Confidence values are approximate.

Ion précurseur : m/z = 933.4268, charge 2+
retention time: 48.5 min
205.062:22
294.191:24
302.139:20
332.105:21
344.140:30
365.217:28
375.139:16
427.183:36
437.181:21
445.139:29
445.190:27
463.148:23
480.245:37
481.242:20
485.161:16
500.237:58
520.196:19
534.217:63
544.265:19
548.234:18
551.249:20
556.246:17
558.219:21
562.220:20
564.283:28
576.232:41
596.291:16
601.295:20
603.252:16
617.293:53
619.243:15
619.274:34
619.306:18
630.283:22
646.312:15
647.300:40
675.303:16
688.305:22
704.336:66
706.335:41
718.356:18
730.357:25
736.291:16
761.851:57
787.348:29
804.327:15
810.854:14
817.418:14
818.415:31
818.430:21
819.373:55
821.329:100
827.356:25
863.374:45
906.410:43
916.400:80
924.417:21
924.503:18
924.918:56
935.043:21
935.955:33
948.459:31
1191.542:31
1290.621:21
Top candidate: IDDTMVNEMLSHDAFK
Confidence: firm, 99%
Modified residues: none
Calculated mass: 1864.8335 Da
Error: +3.0 ppm
Share of listed intensity explained: 36%
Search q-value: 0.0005
From protein: SusD/RagB family nutrient-binding outer membrane lipoprotein (E1J06_18920, A0A4R4HEP0)
Residues: 484-499
Species: Phocaeicola dorei
Identified fragments: 344.14 b(3), 365.22 y(3), 427.18 b(4)-H2O, 445.19 b(4), 463.15 int(DDTM), 480.25 y(4), 548.23 a(5), 558.22 b(5)-H2O, 576.23 b(5), 647.30 a(6), 675.30 b(6), 704.34 y(6), 761.85 y(13)^2, 810.85 y(14)-NH3^2, 817.42 y(7), 819.37 y(14)^2, 924.42 p-H2O^2, 924.92 p-NH3^2, 948.46 y(8), 1191.54 y(10), 1290.62 y(11)

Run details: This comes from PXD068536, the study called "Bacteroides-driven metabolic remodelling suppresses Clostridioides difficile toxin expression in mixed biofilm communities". Biological source: Phocaeicola dorei CL02T00C15. The sample: strain: CL02T00C15; medium: SAB+ broth. Peptides were produced with trypsin as the protease. The instrument was timsTOF Pro.